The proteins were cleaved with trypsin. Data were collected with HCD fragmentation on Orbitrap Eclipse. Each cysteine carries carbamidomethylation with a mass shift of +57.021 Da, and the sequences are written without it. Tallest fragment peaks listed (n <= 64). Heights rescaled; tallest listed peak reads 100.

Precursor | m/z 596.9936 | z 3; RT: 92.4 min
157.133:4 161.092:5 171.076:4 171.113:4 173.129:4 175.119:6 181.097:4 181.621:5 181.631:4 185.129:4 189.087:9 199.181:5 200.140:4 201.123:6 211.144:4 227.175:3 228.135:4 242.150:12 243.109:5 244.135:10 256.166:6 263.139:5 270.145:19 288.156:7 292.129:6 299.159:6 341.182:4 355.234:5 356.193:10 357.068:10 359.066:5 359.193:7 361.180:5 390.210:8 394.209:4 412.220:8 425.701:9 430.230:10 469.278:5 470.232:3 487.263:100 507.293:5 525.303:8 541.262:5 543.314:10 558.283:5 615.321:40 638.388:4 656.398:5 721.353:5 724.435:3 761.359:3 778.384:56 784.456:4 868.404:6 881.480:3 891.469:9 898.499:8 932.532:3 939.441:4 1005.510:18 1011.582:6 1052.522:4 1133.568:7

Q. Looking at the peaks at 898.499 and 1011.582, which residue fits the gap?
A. The gap amounts to 113.083; the matching residue is leucine or isoleucine (L/I) at residue mass 113.084.

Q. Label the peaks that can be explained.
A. internal AL-CO 157.133 | a2 161.092 | b2-H2O 171.076 | internal VA 171.113 | internal TV-CO 173.129 | y1 175.119 | internal AL 185.129 | b2 189.087 | internal LL-CO 199.181 | internal NL-CO 200.140 | internal TV 201.123 | internal LL 227.175 | internal NL 228.135 | internal LQ 242.150 | internal QN 243.109 | y5²⁺ 244.135 | internal AAL 256.166 | b3-H2O 270.145 | b3 288.156 | internal YQ 292.129 | y6-H2O²⁺ 299.159 | b4-H2O 341.182 | internal LLQ 355.234 | internal LQN 356.193 | b4 359.193 | y4 390.210 | b5-H2O 412.220 | b5 430.230 | internal LLQN 469.278 | y5-NH3 470.232 | y5 487.263 | b6-H2O 525.303 | b6 543.314 | y10-H2O²⁺ 558.283 | y6 615.321 | b7-H2O 638.388 | b7 656.398 | y7-NH3 761.359 | y7 778.384 | b8 784.456 | b9-NH3 881.480 | y8 891.469 | b9 898.499 | y9 1005.510 | b10 1011.582 | y10 1133.568

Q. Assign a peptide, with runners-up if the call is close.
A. STVAALLQNLYQPTGGR
Match confidence: high

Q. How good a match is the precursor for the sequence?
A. Against the calculated m/z of 596.9916, the error is +3.3 ppm.

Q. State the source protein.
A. Antigen peptide transporter 2 (H671_1g3227, A0A061IH93), residues 444 to 460 (other genes whose proteins hold it: 2).